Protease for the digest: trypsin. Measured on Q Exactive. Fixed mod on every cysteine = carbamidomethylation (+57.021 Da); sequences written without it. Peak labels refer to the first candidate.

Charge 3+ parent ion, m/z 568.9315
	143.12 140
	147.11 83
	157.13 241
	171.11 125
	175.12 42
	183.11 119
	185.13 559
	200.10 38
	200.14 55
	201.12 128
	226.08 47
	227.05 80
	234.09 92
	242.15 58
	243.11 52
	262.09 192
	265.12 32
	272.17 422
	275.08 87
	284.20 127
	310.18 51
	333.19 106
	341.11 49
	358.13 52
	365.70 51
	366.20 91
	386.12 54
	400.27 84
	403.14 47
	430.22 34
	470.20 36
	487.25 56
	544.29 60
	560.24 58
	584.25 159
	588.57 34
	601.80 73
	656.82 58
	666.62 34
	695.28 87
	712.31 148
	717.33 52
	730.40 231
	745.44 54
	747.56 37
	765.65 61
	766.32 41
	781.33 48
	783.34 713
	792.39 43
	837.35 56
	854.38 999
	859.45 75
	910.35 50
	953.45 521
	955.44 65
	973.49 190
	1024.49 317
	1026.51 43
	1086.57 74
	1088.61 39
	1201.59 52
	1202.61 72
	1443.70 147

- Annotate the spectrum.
  175.12,y1
272.17,y2
400.27,y3
730.40,y6
365.70,y6++
859.45,y7
430.22,y7++
973.49,y8
487.25,y8++
1086.57,y9
1201.59,y10
1443.70,y12
262.09,b2
656.82,y11-NH3++
234.09,a2
358.13,int(NQD)
403.14,int(CNQ)

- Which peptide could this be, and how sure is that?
  TCNQDLNECGLKPR, 99%

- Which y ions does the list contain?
  y1, y2, y3, y6, y7, y8, y9, y10 and y12.

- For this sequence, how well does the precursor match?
  Compared with the calculated m/z (568.9313), the error amounts to +0.4 ppm.

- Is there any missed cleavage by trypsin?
  None were missed.

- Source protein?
  Nephronectin (NPNT, Q6UXI9), residues 85 to 98.